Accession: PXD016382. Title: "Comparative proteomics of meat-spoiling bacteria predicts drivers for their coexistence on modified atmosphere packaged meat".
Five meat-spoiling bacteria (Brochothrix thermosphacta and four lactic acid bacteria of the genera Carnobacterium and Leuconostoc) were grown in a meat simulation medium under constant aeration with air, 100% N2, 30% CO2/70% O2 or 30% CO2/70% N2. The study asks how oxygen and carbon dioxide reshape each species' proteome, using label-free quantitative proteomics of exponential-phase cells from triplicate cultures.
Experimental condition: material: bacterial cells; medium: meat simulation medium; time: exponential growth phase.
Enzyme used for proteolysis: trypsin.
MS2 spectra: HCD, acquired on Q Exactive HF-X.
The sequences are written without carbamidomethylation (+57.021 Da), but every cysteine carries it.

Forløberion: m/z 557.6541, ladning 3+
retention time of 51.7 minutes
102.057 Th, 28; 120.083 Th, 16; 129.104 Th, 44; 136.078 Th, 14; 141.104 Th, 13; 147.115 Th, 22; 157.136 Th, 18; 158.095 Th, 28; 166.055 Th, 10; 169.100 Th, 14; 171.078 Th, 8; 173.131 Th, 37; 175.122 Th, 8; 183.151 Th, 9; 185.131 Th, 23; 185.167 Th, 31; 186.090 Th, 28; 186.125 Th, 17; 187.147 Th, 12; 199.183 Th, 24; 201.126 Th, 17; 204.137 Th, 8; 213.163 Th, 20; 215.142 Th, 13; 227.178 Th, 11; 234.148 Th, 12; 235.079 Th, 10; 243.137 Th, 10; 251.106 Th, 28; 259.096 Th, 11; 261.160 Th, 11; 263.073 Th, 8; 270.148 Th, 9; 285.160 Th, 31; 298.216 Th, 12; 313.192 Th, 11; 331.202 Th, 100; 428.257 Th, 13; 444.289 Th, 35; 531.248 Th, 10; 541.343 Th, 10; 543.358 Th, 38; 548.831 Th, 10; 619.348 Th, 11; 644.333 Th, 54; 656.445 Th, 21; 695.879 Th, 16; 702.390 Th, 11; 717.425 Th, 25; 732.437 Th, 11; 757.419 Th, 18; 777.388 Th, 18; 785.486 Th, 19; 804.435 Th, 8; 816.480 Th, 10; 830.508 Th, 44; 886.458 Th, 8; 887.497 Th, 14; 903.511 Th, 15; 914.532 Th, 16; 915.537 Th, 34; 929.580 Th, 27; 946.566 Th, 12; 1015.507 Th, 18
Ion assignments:
147.115 y1 +K
234.148 y2 +S
331.202 y3 +P
444.289 y4 +L
543.358 y5 +V
656.445 y6 +I
785.486 y7 +E
914.532 y8 +E
531.248 b5
644.333 b6 +L
757.419 b7 +I
886.458 b8 +E
1015.507 b9 +E
129.104 y1-H2O
313.192 y3-H2O
428.257 internal KGEL
102.057 imm. E
Peptide: SEKGELIEEIVLPSK
Reliability: very high
Chemical formula: C74H127N17O26
Mass error: +15.9 ppm
Bond coverage: 10 of 14
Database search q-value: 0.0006